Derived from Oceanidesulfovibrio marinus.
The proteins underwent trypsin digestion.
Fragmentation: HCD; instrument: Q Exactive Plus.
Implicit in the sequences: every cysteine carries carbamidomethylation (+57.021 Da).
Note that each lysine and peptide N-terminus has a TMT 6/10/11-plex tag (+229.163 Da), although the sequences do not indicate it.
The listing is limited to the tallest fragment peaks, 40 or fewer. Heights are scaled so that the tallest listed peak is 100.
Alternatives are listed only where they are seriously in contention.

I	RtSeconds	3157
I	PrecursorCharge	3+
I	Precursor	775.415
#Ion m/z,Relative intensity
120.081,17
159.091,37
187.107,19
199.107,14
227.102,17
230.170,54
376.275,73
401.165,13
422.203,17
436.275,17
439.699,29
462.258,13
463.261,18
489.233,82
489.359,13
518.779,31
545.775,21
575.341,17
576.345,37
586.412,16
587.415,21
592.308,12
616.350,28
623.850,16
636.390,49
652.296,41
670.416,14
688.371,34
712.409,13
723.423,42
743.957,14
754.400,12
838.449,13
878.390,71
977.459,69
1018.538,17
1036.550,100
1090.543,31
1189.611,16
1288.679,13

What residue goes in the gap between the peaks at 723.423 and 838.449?
The residue mass of aspartate (D) is 115.027, which matches the gap of 115.026.

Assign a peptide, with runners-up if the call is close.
{"CFDPEVLVVPTDSPYK": "99%"}

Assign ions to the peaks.
y_1	376.275
y_3	636.390
y_4	723.423
y_5	838.449
y_7	1036.550
y_7 2+	518.779
b_3	652.296
b_5	878.390
b_6	977.459
b_7	1090.543
b_8	1189.611
b_9	1288.679
y_7-H2O	1018.538
internal PT	199.107
internal PE	227.102
internal PTDS	401.165
Imm-F	120.081
cleaved tag	230.170